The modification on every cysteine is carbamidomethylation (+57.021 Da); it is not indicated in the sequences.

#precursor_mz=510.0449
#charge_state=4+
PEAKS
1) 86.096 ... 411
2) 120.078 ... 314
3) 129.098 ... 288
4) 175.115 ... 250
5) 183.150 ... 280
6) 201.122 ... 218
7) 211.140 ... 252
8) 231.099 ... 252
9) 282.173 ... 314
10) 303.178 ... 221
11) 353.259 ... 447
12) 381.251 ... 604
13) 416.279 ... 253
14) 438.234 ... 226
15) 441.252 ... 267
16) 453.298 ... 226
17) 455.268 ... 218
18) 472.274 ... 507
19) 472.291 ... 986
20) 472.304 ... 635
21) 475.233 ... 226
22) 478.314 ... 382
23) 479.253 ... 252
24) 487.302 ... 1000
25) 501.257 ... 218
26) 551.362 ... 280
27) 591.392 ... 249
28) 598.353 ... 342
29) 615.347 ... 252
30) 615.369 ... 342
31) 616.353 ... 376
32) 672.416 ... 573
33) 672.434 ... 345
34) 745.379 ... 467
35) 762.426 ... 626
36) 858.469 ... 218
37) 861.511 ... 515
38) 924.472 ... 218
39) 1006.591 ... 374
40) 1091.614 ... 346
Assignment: AVPLAVPLGQTEVFQALQR (confidence 90%)
Chemical formula: C93H153N25O26
Monoisotopic mass: 2036.1419 Da
Mass error: +4.2 ppm
Intensity explained: 33%
Bond coverage: 7 of 18
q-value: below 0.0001
Neutral mass: 2036.150 Da
Residues the ladder does not order: A1-L4, A5-V6, P7-E12, A16-L17, Q18-R19
Marked peaks: y_4 at 487.30 | y_6 at 762.43 | b_4 at 381.25 | y_7 at 861.51 | a_4 at 353.26 | Imm-L/I at 86.10 | Imm-F at 120.08 | b_6 at 551.36 | y_5 at 615.35 | internal-PLAVPL at 591.39 | y_2 at 303.18

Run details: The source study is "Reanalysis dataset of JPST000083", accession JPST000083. Organism: Homo sapiens. Conditions of this sample: strain: 414C2 induced pluripotent stem cell line; material: cells. Proteins were subjected to digestion with trypsin. Acquisition was done on TripleTOF 5600.